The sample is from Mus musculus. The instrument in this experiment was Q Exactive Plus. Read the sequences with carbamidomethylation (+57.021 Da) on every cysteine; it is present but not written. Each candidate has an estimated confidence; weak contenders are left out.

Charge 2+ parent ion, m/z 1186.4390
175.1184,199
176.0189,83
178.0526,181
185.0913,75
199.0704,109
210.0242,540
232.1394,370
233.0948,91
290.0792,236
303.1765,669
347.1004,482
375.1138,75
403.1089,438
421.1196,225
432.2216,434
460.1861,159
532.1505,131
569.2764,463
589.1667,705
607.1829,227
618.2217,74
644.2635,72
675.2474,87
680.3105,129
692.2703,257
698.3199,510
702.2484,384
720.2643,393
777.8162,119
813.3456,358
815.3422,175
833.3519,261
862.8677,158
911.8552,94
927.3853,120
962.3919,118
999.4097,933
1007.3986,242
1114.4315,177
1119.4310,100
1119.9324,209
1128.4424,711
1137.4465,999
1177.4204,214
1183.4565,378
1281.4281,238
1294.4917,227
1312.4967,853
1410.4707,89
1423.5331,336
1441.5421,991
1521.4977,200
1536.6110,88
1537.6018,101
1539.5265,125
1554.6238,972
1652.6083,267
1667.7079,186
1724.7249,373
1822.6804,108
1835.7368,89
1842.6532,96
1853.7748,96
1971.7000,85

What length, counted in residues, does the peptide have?
Residues: 20.

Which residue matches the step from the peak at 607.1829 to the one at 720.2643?
Peak-to-peak difference 113.0814; matches leucine or isoleucine (L/I), residue mass 113.0841.

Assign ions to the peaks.
175.12 = y1 +R, 232.14 = y2 +G, 303.18 = y3 +A, 432.22 = y4 +E, 569.28 = y5 +H, 698.32 = y6 +E, 813.35 = y7 +D, 999.41 = y9 +GE, 1114.43 = y10 +D, 1281.43 = y11 +S[Phospho], 1410.47 = y12 +E, 1539.53 = y13 +E, 1652.61 = y14 +L, 911.86 = y16++ +GL, 421.12 = b3 +EMC, 607.18 = b5 +EG, 720.26 = b6 +L, 833.35 = b7 +L, 962.39 = b8 +E, 680.31 = y6-H2O, 1183.46 = y11-H3PO4, 1312.50 = y12-H3PO4, 1441.54 = y13-H3PO4, 1521.50 = y13-H2O, 1554.62 = y14-H3PO4, 777.82 = y14-H3PO4++, 1667.71 = y15-H3PO4, 1724.72 = y16-H3PO4, 862.87 = y16-H3PO4++, 1853.77 = y17-H3PO4, 927.39 = y17-H3PO4++, 1007.40 = y18-H3PO4++, 403.11 = b3-H2O, 532.15 = b4-H2O, 589.17 = b5-H2O, 815.34 = b7-H2O, 1971.70 = b17-H3PO4, 233.09 = a2, 692.27 = a6, 1137.45 = p-H3PO4++, 1177.42 = p-H2O++, 290.08 = CE internal, 347.10 = CEG internal, 460.19 = CEGL internal

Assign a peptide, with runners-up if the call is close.
EMCEGLLEES[Phospho]DGEDEHEAGR (99%)

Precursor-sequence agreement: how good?
Since the calculated m/z is 1186.4382, the error works out to +0.7 ppm.

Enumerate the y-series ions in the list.
y1, y2, y3, y4, y5, y6, y7, y9, y10, y11, y12, y13, y14 and y16.

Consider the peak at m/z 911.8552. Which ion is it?
The identity of the m/z 911.8552 peak is y16++: the last 16 residues (GLLEESDGEDEHEAGR), charge 2+.